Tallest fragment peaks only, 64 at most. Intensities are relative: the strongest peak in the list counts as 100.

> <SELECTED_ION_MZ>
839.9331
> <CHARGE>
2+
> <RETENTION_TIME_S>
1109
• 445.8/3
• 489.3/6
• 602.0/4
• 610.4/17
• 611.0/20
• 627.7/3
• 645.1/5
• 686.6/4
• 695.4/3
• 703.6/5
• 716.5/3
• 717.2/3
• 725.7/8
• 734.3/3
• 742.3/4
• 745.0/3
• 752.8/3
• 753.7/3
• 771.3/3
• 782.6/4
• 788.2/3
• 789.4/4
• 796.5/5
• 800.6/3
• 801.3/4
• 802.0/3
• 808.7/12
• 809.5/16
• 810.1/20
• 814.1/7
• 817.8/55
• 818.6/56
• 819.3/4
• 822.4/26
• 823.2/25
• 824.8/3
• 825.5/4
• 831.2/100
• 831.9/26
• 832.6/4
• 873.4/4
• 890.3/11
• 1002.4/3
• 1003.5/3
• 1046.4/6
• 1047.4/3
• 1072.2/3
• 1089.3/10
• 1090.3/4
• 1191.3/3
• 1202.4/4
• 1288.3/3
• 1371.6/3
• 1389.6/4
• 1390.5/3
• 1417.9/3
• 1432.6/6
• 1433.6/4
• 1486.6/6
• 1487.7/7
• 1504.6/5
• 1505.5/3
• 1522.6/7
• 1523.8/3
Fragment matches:
mz,ion
445.8,y7^2
489.3,y4
610.4,y10^2
645.1,y5
725.7,y12^2
742.3,y6-17
771.3,b7-18
831.2,precursor-18^2
873.4,y7-17
890.3,y7
1002.4,y8-17
1089.3,y9-17
1090.3,y9-17 13C
1202.4,y10-17
1432.6,y12-17
1433.6,y12-17 13C
1486.6,b13-18
1487.7,b13-17
1504.6,b13
1505.5,b13 13C
Top candidate: TKTEISEMNRNISR 99%
Precursor mass error: +2.9 ppm
Explained intensity: 36%
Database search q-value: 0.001
Protein: Keratin, type II cytoskeletal 8 (KRT8, P05787)
Location: 303-316
Species: Homo sapiens
Observed mass: 1677.852 Da
Stretches of unproven order: T1-K2, T3-E4, I5-E7, M8-N9, N11-S13

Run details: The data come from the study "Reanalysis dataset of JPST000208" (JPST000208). Sampled organism(s): Homo sapiens. Sample details: material: cultured cells; health: colorectal cancer; mixed cell lines: SW480 (non-metastatic) and SW620 (metastatic). enzyme=trypsin. Instrument: LTQ Orbitrap Velos. Fragment tolerance: 0.5 m/z.